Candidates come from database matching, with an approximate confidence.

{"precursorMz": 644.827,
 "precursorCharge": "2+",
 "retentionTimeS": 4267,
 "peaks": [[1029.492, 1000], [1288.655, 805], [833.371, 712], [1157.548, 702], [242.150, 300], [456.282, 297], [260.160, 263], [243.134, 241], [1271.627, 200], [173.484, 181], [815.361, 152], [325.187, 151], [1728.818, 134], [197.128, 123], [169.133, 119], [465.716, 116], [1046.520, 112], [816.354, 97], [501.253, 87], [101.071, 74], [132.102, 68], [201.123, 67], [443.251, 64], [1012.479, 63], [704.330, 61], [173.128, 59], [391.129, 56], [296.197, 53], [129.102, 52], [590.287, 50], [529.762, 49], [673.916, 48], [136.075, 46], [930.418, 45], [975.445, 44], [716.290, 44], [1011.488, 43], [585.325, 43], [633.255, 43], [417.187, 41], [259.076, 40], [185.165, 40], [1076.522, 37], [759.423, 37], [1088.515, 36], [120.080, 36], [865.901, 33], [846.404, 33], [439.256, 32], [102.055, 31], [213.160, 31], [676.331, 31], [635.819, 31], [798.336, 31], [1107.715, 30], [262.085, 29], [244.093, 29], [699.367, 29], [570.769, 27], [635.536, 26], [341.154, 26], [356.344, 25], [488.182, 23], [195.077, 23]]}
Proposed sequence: VTIEM[+15.9949]NEPVQL
Probability correct: 0.99
Theoretical neutral mass: 1287.6381 Da; Share of listed intensity explained: 66%; Cleavages seen: 9 of 10; Taxon: Homo sapiens; Observed mass: 1287.639 Da; Residues the ladder does not order: V1-T2
Peak identities: imm(Q) = 101.071; imm(E) = 102.055; y1 = 132.102; internal-PV-CO = 169.133; a2 = 173.128; internal-PV = 197.128; b2 = 201.123; y2-H2O = 242.150; y2-NH3 = 243.134; internal-NE = 244.093; y2 = 260.160; internal-M[+15.9949]N = 262.085; b3-H2O = 296.197; internal-PVQ = 325.187; internal-EM[+15.9949]N = 391.129; y4-NH3 = 439.256; b4 = 443.251; y4 = 456.282; internal-M[+15.9949]NEP = 488.182; y5 = 585.325; b5 = 590.287; precursor-H2O²⁺ = 635.819; a6 = 676.331; y6 = 699.367; b6 = 704.330; b7-H2O = 815.361; b7 = 833.371; y7 = 846.404; b8 = 930.418; y8 = 975.445; b9-H2O = 1011.488; b9 = 1029.492; b10 = 1157.548

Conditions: Organism: Homo sapiens. Recorded for this sample: run type: fraction series; strain: SK-N-MC expressing HLA-A*02:01; material: cells; health: Ewing sarcoma; treatment: untreated; extract: HLA class I peptides (bb7.2 immunoprecipitation); fraction: 4. These are peptides measured without any protease digest. Measurements were performed with Orbitrap Fusion as the instrument.